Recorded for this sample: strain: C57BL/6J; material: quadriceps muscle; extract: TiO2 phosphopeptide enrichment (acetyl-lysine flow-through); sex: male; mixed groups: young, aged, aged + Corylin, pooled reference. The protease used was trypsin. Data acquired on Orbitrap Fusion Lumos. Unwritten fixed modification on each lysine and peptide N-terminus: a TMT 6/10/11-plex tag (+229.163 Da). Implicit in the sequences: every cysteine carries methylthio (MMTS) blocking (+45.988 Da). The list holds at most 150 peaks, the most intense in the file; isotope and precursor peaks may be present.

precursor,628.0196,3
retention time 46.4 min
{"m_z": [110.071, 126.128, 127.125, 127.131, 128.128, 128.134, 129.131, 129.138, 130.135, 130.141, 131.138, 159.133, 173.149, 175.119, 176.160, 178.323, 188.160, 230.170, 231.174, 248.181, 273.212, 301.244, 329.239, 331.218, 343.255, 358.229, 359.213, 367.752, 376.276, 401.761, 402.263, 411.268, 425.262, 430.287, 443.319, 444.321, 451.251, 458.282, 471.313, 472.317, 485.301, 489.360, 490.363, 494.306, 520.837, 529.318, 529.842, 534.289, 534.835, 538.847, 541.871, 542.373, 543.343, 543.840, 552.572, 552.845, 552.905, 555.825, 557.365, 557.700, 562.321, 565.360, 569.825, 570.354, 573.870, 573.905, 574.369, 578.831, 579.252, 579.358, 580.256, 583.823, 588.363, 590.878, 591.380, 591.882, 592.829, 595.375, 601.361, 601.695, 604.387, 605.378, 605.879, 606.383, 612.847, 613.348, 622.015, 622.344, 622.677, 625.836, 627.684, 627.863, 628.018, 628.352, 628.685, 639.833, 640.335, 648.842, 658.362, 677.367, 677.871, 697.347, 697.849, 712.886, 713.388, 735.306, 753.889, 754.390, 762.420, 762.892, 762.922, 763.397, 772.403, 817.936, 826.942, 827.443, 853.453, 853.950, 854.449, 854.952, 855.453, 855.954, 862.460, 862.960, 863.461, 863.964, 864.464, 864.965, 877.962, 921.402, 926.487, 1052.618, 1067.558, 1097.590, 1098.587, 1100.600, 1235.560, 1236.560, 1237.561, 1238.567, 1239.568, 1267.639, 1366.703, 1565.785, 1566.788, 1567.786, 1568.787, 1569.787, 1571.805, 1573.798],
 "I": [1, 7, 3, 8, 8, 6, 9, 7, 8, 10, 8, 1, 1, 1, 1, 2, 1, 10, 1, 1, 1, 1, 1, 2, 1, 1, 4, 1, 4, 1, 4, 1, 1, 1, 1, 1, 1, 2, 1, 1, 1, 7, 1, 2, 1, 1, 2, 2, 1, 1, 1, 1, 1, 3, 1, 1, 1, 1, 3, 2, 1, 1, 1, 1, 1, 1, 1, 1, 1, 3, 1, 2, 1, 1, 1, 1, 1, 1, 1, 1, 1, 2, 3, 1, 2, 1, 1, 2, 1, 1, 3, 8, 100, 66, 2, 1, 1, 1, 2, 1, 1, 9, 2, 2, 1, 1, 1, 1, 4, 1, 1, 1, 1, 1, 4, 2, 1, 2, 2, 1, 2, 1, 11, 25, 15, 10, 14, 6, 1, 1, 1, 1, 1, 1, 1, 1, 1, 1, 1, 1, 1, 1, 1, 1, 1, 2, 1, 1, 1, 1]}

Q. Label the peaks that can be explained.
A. 376.276 is y1; 489.360 is y2; 604.387 is y3; 555.825 is y5^2; 612.847 is y6^2; 677.367 is y7^2; 712.886 is y8^2; 762.420 is y9^2; 359.213 is b1; 458.282 is b2; 529.318 is b3; 658.362 is b4; 772.403 is b5; 921.402 is b6; 639.833 is b7^2; 697.347 is b8^2; 753.889 is b9^2; 331.218 is a1; 430.287 is a2; 622.015 is p-H2O^3; 622.344 is p-NH3^3; 628.018 is p^3; 230.170 is intact tag; 126.128 is tag reporter; 127.125 is tag reporter; 127.131 is tag reporter; 128.128 is tag reporter; 128.134 is tag reporter; 129.131 is tag reporter; 129.138 is tag reporter; 130.135 is tag reporter; 130.141 is tag reporter; 131.138 is tag reporter; 231.174 is intact tag+i; 490.363 is y2+i; 613.348 is y6^2+i; 622.677 is p-NH3^3+i; 628.352 is p^3+i; 628.685 is p^3+2i; 640.335 is b7^2+i; 677.871 is y7^2+i; 697.849 is b8^2+i; 713.388 is y8^2+i; 754.390 is b9^2+i; 762.922 is y9^2+i

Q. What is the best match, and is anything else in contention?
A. EVAENCKDIK (99%)

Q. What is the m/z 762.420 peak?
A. At m/z 762.420 the ion is y9^2, which denotes the last 9 residues (VAENCKDIK), charge 2+.

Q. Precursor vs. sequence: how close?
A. Compared with the calculated m/z (628.0176), the error amounts to +3.3 ppm.

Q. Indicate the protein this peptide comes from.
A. Isocitrate dehydrogenase [NAD] subunit alpha, mitochondrial (Idh3a, Q9D6R2), residues 217 to 226.